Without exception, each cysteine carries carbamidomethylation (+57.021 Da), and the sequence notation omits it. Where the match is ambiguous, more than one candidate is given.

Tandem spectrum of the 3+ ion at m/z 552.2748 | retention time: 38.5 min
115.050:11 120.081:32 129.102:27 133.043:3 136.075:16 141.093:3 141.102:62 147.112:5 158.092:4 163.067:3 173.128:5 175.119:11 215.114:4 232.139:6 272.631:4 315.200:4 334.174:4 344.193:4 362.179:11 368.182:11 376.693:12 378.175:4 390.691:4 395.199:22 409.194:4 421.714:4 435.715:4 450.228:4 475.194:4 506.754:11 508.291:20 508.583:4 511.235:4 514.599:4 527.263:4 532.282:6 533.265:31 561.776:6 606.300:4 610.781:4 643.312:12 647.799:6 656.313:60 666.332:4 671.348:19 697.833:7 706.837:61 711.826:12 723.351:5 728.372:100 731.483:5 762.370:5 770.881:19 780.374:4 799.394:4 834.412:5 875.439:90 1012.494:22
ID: K[GG]TGNQHFGYLYGR (confident)
Precursor mass error: +0.8 ppm
Matched intensity: 63%
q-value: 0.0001
From protein: Nuclear protein localization protein 4 homolog (Nploc4, P60670)
Residues: 243-255
Fragment assignments:
Imm-F	120.081
Imm-Y	136.075
y1-NH3	158.092
y1	175.119
y2-NH3	215.114
y2	232.139
internal-GYL	334.174
b2	344.193
y3-NH3	378.175
b6^2	390.691
y3	395.199
y8^2	506.754
y4	508.291
b5	643.312
y11-NH3^2	647.799
y11^2	656.313
y5	671.348
y12-H2O^2	697.833
y12^2	706.837
y6	728.372
b6-H2O	762.370
b6	780.374
y7	875.439
y8	1012.494

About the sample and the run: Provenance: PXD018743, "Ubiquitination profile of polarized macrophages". Source organism: Mus musculus. The sample: material: macrophages; treatment: lipopolysaccharide; extract: K-ε-GG ubiquitin remnant peptide enrichment. Digested with trypsin. Fragmentation was carried out by HCD, with Q Exactive as the instrument.